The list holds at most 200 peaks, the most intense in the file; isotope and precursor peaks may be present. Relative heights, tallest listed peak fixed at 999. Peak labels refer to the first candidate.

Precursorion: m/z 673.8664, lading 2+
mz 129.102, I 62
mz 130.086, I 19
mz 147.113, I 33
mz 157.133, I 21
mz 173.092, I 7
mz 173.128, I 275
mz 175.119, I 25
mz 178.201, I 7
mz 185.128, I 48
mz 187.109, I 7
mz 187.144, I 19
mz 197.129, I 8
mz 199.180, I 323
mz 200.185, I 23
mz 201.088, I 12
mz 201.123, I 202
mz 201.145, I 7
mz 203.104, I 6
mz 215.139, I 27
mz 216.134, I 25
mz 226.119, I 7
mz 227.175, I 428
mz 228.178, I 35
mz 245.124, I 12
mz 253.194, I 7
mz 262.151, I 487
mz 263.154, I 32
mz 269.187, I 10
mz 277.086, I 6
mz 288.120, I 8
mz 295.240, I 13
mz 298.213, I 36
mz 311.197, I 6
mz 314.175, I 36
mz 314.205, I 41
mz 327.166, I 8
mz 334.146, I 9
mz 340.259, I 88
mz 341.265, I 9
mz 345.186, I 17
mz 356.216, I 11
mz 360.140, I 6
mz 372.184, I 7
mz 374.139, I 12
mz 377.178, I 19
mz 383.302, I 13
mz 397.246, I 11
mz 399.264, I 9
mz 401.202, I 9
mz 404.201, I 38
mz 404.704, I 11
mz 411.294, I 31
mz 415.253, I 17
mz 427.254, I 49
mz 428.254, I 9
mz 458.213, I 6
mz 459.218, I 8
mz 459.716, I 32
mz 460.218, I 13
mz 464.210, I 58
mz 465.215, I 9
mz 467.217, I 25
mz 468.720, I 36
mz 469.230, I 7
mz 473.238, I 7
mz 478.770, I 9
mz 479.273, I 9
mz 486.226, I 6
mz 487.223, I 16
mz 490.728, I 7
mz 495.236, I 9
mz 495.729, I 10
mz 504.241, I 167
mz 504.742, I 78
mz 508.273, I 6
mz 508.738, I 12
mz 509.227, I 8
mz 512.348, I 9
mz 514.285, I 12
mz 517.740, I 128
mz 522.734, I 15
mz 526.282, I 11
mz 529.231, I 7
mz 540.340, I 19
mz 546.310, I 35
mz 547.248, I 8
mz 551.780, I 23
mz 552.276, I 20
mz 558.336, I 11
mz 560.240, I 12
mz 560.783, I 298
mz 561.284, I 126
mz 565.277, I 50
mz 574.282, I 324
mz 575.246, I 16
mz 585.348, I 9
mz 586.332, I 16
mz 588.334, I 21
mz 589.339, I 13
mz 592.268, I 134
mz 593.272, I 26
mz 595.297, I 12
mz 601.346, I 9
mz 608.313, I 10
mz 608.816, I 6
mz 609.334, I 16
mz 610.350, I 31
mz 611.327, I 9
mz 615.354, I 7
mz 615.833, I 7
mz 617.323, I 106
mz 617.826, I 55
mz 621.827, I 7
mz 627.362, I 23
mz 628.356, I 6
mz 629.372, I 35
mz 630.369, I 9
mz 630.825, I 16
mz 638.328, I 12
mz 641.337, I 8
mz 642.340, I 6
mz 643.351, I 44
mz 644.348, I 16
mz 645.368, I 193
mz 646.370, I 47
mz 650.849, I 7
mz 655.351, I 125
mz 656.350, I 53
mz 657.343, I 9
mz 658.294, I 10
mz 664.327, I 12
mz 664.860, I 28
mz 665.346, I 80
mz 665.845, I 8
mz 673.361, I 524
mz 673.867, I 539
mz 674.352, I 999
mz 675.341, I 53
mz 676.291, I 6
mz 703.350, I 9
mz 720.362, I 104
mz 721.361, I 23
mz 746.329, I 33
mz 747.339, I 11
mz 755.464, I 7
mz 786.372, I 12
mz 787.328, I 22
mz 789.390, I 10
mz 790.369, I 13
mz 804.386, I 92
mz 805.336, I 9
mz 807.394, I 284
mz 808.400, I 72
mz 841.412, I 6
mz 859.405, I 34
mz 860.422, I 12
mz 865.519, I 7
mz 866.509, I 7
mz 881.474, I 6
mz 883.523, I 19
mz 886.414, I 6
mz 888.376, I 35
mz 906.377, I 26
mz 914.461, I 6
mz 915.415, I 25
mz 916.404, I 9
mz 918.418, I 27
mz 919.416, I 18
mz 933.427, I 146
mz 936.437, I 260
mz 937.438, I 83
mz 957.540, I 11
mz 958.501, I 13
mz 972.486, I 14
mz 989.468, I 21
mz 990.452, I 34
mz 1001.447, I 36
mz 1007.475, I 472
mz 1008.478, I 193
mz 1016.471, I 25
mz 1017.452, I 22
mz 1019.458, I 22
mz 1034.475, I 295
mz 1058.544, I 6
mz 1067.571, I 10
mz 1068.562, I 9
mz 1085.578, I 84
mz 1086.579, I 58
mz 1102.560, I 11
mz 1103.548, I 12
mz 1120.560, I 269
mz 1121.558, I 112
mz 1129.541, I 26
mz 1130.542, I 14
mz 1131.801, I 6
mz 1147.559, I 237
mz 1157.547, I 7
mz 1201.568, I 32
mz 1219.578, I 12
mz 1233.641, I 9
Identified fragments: 175.119 -> y1 +R, 262.151 -> y2 +S, 377.178 -> y3 +D, 464.210 -> y4 +S, 592.268 -> y5 +Q, 720.362 -> y6 +K, 807.394 -> y7 +S, 404.201 -> y7++, 936.437 -> y8 +E, 468.720 -> y8++, 1007.475 -> y9 +A, 504.241 -> y9++, 1120.560 -> y10 +I, 560.783 -> y10++, 1233.641 -> y11 +L, 617.323 -> y11++, 227.175 -> b2 +LL, 340.259 -> b3 +I, 411.294 -> b4 +A, 540.340 -> b5 +E, 755.464 -> b7 +SK, 883.523 -> b8 +Q, 1085.578 -> b10 +SD, 245.124 -> y2-NH3, 575.246 -> y5-NH3, 789.390 -> y7-H2O, 790.369 -> y7-NH3, 459.716 -> y8-H2O++, 989.468 -> y9-H2O, 990.452 -> y9-NH3, 495.236 -> y9-H2O++, 495.729 -> y9-NH3++, 551.780 -> y10-H2O++, 608.313 -> y11-H2O++, 865.519 -> b8-H2O, 1067.571 -> b10-H2O, 199.180 -> a2, 383.302 -> a4, 664.860 -> precursor-H2O++, 673.867 -> precursor++, 157.133 -> internal IA-CO, 173.092 -> internal AE-CO, 185.128 -> internal IA, 201.088 -> internal AE, 216.134 -> internal SK, 288.120 -> internal AES, 298.213 -> internal LIA, 401.202 -> internal IAES, 427.254 -> internal LIAE, 459.218 -> internal KQSD, 473.238 -> internal ESKQ, 200.185 -> a2 isotope, 228.178 -> b2 isotope, 263.154 -> y2 isotope, 341.265 -> b3 isotope, 404.704 -> y7++ isotope, 428.254 -> internal LIAE isotope, 460.218 -> y8-H2O++ isotope, 465.215 -> y4 isotope, 504.742 -> y9++ isotope, 561.284 -> y10++ isotope, 593.272 -> y5 isotope, 608.816 -> y11-H2O++ isotope, 617.826 -> y11++ isotope, 721.361 -> y6 isotope, 808.400 -> y7 isotope, 937.438 -> y8 isotope, 1008.478 -> y9 isotope, 1086.579 -> b10 isotope, 1121.558 -> y10 isotope
Best candidate: LLIAESKQSDSR
Reliability: 0.99
PTMs: none
Bonds covered: 11 of 11
Precursor neutral mass: 1345.718 Da

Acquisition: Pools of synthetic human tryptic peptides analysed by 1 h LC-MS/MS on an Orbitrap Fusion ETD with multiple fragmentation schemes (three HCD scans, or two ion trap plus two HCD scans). Sample details: run type: standard. Spectra were acquired by HCD fragmentation. These are synthetic peptides, not a digest.